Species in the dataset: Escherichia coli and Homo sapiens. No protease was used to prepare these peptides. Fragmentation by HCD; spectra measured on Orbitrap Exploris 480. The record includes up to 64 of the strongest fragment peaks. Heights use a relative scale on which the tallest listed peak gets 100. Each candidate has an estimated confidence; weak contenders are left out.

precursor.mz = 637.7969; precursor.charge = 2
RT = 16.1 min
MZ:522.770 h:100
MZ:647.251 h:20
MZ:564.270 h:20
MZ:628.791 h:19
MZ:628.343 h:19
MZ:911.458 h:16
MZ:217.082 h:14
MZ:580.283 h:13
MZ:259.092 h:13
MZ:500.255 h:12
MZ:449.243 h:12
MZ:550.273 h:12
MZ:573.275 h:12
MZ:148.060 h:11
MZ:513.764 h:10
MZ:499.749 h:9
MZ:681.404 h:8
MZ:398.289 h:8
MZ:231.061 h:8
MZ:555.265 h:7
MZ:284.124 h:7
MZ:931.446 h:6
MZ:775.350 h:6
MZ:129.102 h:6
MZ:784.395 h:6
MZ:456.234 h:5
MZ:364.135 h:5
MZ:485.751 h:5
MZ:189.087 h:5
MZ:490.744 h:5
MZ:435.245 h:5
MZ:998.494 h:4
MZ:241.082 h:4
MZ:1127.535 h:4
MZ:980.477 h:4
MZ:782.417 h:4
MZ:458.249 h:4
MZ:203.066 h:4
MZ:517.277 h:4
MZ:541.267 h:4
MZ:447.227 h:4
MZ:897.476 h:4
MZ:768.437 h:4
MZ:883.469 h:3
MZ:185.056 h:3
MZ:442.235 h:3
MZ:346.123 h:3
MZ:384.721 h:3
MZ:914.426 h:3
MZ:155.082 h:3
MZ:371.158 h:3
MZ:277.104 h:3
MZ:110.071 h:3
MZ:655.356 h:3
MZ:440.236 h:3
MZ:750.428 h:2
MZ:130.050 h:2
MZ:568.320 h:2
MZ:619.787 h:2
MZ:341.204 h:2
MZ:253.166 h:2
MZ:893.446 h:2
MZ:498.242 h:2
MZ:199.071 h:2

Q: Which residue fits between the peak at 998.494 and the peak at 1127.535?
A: A difference of 129.041 is observed; it matches glutamate (E), residue mass 129.043.

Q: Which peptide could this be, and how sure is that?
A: DDIRKPGESEE
Match confidence: secure

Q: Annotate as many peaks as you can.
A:
148.060: y1
277.104: y2
364.135: y3
647.251: y6
775.350: y7
931.446: y8
522.770: y9++
580.283: y10++
231.061: b2
628.343: b5
782.417: b7
911.458: b8
456.234: b8++
998.494: b9
499.749: b9++
1127.535: b10
564.270: b10++
130.050: y1-H2O
259.092: y2-H2O
346.123: y3-H2O
914.426: y8-NH3
513.764: y9-H2O++
893.446: b8-H2O
447.227: b8-H2O++
980.477: b9-H2O
490.744: b9-H2O++
555.265: b10-H2O++
203.066: a2
883.469: a8
628.791: p-H2O++
155.082: int. PG
189.087: int. ES-CO
199.071: int. ES-H2O
217.082: int. ES
284.124: int. PGE
371.158: int. PGES
398.289: int. IRK

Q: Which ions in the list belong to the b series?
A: b2, b5, b7, b8, b9 and b10.

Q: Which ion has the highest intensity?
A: Ion: y9++. m/z: 522.770. Corresponds to the last 9 residues (IRKPGESEE), charge 2+.